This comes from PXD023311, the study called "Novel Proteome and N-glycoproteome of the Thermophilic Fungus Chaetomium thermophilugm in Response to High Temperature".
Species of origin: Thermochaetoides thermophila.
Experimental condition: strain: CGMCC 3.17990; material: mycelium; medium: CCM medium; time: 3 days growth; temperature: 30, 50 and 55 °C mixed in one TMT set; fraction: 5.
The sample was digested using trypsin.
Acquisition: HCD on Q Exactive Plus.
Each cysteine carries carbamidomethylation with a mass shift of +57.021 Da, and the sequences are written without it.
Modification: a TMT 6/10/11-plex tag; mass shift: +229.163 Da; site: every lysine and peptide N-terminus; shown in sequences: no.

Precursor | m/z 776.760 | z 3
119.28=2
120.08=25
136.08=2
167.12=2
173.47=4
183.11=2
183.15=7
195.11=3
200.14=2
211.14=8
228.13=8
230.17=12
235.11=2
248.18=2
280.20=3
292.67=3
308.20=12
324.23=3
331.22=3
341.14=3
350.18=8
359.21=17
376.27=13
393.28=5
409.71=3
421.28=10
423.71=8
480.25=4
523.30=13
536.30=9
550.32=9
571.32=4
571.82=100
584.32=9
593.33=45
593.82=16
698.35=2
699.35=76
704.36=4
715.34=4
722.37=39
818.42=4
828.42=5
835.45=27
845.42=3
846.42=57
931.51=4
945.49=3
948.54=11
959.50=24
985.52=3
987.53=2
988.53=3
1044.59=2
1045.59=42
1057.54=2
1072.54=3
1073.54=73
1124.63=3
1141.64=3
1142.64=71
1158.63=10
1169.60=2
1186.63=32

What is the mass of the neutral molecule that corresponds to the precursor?
From (m/z − 1.00728) × 3 we get 2327.258 Da.

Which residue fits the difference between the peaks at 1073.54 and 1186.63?
The match is leucine or isoleucine (L/I): gap 113.09, residue mass 113.08.

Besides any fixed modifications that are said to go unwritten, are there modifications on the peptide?
No modifications to list.

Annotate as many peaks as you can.
- 120.08: Imm-F
- 167.12: internal PP-CO
- 183.15: internal LP-CO
- 195.11: internal PP
- 200.14: internal LN-CO
- 211.14: internal LP
- 228.13: internal LN
- 230.17: cleaved tag
- 308.20: internal LPP
- 324.23: internal PLL
- 331.22: a1
- 341.14: internal PQD
- 359.21: b1
- 376.27: y1
- 409.71: y5-NH3 2+
- 421.28: internal LPPL
- 523.30: y7 2+
- 536.30: y2
- 550.32: internal PPLLE
- 571.82: y8 2+
- 584.32: b3
- 593.33: y3
- 699.35: b4
- 704.36: y4-H2O
- 715.34: internal PQDFLN
- 722.37: y4
- 818.42: y5-NH3
- 835.45: y5
- 846.42: b5
- 931.51: y6-NH3
- 948.54: y6
- 959.50: b6
- 1045.59: y7
- 1073.54: b7
- 1124.63: y8-H2O
- 1142.64: y8
- 1158.63: a8
- 1169.60: b8-NH3
- 1186.63: b8

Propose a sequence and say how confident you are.
EPQDFLNLPPLLEGCK (0.99)

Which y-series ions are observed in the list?
y1, y2, y3, y4, y5, y6, y7 and y8.

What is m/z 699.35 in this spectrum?
The peak at m/z 699.35 comes from b4, that is, the first 4 residues (EPQD), charge 1+.

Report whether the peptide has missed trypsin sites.
No missed sites.